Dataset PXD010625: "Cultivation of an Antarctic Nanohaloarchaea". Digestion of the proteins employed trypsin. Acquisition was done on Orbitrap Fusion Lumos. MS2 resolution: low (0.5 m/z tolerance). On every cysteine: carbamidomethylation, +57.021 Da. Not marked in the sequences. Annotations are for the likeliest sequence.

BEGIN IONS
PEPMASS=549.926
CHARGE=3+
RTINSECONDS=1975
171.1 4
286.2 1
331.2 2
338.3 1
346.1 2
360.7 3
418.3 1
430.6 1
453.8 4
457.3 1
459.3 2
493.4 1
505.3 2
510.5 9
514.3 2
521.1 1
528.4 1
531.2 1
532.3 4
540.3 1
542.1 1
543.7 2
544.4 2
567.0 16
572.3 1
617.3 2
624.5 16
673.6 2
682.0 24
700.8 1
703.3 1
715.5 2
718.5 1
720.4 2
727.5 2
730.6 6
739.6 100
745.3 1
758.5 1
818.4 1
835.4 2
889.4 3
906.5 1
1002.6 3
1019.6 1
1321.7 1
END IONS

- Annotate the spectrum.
  720.4 (y5) | 360.7 (y5^2) | 453.8 (y7^2) | 510.5 (y8^2) | 567.0 (y9^2) | 624.5 (y10^2) | 682.0 (y11^2) | 739.6 (y12^2) | 171.1 (b2) | 889.4 (y7-NH3) | 1002.6 (y8-NH3) | 730.6 (y12-H2O^2)

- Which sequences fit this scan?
  - GLDDDILADEMERR, 99%

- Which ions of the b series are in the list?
  b2.